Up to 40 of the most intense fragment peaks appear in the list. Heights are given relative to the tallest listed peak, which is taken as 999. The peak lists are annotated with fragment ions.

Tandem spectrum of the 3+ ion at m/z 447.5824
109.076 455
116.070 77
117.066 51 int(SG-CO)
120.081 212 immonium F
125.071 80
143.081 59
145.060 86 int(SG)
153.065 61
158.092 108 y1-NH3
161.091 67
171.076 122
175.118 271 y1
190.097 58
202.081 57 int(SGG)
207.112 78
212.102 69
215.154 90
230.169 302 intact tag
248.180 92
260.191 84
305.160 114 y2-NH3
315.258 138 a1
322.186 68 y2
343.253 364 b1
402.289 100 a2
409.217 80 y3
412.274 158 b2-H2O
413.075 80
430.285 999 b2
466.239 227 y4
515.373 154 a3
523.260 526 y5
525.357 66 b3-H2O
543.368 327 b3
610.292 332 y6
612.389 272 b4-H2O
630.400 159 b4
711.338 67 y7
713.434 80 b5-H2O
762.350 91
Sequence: [TMT6plex]-ISISTSGGSFR - 99%
PTMs: a TMT 6/10/11-plex tag on the N-terminus
Chemical formula: C55[13C]4H98N15[15N]O19
Calculated monoisotopic mass: 1339.7299 Da
Precursor mass error: -3.4 ppm
Explained intensity: 77%

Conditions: The material is from Mus musculus. Affinity purification of biotin-tagged PI3K p110δ from primary mouse CD4+ T cells, compared with control purifications from BirA-only mice, identifies the p110δ interactome. Purifications from unstimulated and TCR-stimulated cells were compared, and the interactome of naïve CD4+ T cells was compared with that of IL-2-expanded T cell blasts. Three independent experiments were TMT10plex-labelled and pooled. Digestion protease: trypsin. Note that the data were acquired on Q Exactive Plus with HCD fragmentation.